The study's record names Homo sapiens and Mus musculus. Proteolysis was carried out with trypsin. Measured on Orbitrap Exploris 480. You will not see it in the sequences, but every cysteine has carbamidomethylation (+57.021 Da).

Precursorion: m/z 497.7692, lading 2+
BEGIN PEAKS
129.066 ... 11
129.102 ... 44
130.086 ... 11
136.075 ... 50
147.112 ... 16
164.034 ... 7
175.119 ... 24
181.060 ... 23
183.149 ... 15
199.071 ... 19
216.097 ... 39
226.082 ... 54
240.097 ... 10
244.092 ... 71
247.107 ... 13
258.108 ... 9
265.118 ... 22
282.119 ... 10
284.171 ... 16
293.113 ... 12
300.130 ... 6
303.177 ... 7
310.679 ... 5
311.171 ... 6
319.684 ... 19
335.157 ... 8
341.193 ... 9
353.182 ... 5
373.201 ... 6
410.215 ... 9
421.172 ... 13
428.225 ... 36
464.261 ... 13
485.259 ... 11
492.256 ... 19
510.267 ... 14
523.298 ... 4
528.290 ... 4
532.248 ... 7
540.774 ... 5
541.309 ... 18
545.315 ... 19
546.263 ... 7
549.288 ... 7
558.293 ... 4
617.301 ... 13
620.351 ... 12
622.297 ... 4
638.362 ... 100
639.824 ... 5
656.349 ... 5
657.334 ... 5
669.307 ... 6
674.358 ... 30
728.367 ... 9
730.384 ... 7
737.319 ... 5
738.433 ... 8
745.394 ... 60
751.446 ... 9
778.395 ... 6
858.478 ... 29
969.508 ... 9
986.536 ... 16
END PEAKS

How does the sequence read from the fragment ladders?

The neutral mass of the precursor (m/z 497.7692, 2+) is 993.524 Da.

Start at 19.018 (water plus a proton) and follow the y series from the C-terminus:
y1 147.112: +128.094 = K
y2 284.171: +137.059 = H
y3 341.193: +57.022 = G
y4 428.225: +87.032 = S
y5 541.309: +113.084 = L/I
y6 638.362: +97.053 = P
y7 751.446: +113.084 = L/I
What remains between the final y ion and the whole peptide (MH+)? 243.09 = a gap that could be D + Q, or E + N, or G + W

Sequence with mass gaps: <gap 243.09>LPLSGHK. I and L are not distinguished.

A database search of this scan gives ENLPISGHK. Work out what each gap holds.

243.09: EN, 243.086 by calculation
Calculated mass 993.524 Da; observed 993.524 Da.

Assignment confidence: confident, 99%
Identified fragments: y6+ 638.362; b2+ 244.092; b2-H2O+ 226.082; y1-H2O+ 129.102; a2+ 216.097; y4+ 428.225; y6++ 319.684; PISGH internal 492.256; y5+ 541.309; y1+ 147.112; y2+ 284.171; y6-H2O+ 620.351; y1-NH3+ 130.086; SGH internal 282.119; y3+ 341.193; y4-H2O+ 410.215; y7+ 751.446; y6-NH3++ 311.171; y6-H2O++ 310.679; y5-H2O+ 523.298
Further peaks fit a co-eluting peptide: SQYEQLAEQNRK (3+, m/z 498.58): y4+ 545.315; y5+ 674.358; y6+ 745.394; y7+ 858.478; y8+ 986.536